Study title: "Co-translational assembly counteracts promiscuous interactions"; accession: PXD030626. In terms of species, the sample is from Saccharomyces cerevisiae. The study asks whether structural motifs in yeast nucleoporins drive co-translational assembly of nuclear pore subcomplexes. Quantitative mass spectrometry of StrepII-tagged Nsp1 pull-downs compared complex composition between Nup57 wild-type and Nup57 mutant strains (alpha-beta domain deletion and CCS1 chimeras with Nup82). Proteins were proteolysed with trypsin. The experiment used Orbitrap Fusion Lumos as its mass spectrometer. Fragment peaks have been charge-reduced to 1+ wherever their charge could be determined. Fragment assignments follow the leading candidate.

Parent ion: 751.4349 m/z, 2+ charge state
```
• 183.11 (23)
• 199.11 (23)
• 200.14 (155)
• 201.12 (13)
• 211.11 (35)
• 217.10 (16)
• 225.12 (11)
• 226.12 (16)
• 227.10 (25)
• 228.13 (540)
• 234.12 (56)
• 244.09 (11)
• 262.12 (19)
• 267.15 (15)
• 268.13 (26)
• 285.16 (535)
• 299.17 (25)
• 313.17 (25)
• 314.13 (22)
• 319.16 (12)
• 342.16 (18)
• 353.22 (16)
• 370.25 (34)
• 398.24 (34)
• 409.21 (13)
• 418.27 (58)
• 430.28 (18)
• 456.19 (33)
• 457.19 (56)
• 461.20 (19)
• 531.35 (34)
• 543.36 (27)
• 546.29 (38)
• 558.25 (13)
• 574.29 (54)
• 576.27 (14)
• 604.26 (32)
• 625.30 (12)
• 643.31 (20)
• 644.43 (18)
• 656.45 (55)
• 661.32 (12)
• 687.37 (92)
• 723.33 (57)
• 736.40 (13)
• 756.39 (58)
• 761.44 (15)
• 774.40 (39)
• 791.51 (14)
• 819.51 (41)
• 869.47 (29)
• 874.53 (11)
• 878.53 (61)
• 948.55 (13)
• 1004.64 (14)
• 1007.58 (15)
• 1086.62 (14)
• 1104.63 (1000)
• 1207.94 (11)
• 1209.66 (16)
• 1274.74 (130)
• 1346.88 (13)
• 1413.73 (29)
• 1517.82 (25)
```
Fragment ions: 418.27: y4, 531.35: y5, 644.43: y6, 791.51: y7, 878.53: y8, 1007.58: y9, 1104.63: y10, 1274.74: y12, 228.13: b2, 285.16: b3, 398.24: b4, 201.12: y2-17, 1086.62: y10-18, 211.11: b2-17, 267.15: b3-18, 268.13: b3-17, 200.14: a2, 370.25: a4, 199.11: internal-PE-28, 227.10: internal-PE, 314.13: internal-PES, 461.20: internal-PESF, 574.29: internal-PESFL, 687.37: internal-PESFLI
Proposed peptides: {"NLGIPESFLISIAK": "99%"}
Modifications: none | Elemental formula: C70H116N16O20 | Monoisotopic mass: 1500.8552 Da | Mass error: +0.0 ppm | Cleavages seen: 9 of 13 | From protein: Sulfite reductase [NADPH] flavoprotein component (MET10, P39692) | Protein positions: 485-498 | Organism: Saccharomyces cerevisiae | Precursor neutral mass: 1500.855 Da